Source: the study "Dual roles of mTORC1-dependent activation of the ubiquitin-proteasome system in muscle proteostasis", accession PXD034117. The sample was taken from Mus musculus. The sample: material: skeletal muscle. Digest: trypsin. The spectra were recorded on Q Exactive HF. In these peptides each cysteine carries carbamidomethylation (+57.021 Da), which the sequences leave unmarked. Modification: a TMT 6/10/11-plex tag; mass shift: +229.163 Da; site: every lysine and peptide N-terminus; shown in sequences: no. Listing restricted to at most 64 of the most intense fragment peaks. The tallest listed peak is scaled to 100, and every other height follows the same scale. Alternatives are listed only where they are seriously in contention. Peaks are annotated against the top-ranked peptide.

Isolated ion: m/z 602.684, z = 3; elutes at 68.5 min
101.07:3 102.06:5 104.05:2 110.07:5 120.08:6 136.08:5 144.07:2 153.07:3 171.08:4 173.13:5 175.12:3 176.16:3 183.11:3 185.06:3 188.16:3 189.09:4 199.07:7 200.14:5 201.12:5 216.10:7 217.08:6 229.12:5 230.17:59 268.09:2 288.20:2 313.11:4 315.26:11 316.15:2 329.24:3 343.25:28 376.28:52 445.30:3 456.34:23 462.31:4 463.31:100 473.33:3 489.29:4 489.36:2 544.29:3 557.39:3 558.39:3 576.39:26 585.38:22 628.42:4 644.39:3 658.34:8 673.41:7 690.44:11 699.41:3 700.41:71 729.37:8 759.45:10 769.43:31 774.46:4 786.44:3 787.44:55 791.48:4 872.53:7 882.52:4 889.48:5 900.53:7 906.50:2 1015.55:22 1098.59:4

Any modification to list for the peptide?
No.

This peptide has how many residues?
It contains 12 residues.

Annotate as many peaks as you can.
E immonium: 102.06
internal SL-CO: 173.13
internal SL-H2O: 183.11
internal DT-CO: 189.09
internal DT-H2O: 199.07
internal SL: 201.12
internal TN: 216.10
internal DT: 217.08
internal LD: 229.12
whole tag: 230.17
a1: 315.26
internal DSL: 316.15
b1: 343.25
y1: 376.28
y2-H2O: 445.30
b2: 456.34
y2: 463.31
a3: 557.39
y3: 576.39
b3: 585.38
y4-NH3: 673.41
y4: 690.44
b4: 700.41
a5: 759.45
b5-H2O: 769.43
y5-NH3: 774.46
b5: 787.44
y5: 791.48
a6: 872.53
b6-H2O: 882.52
y6-NH3: 889.48
b6: 900.53
y6: 906.50
b7: 1015.55
b8-H2O: 1098.59

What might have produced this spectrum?
ILEDSLDTNLSK
Assignment confidence: high, 99%
Other candidates: none

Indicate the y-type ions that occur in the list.
y1, y2, y3, y4, y5 and y6.